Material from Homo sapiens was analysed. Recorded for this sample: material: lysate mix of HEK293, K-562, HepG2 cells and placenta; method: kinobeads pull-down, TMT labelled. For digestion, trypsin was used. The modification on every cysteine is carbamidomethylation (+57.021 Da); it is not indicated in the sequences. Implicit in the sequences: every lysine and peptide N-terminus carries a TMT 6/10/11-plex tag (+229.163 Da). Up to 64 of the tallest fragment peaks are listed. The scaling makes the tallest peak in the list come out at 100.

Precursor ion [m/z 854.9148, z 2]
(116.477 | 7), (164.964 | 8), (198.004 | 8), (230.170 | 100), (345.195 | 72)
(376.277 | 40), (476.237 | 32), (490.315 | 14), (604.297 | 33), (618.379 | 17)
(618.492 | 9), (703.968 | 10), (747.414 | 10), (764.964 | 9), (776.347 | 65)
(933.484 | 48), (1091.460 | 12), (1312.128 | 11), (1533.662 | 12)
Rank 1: DMQGDGEEQNK
Probability: 0.99
Lower-ranked matches: none close
Formula: C63[13C]8H115N17[15N]2O27S
Share of listed intensity explained: 86%
Bond coverage: 8 of 10
Protein: 14-3-3 protein epsilon (YWHAE, P62258)
Observed mass: 1707.815 Da
Stretches of unproven order: G4-D5, G6-E7
Marked peaks:
376.277 → y1
490.315 → y2
618.379 → y3
747.414 → y4
933.484 → y6
345.195 → b1
476.237 → b2
604.297 → b3
776.347 → b5
1091.460 → b8
230.170 → cleaved tag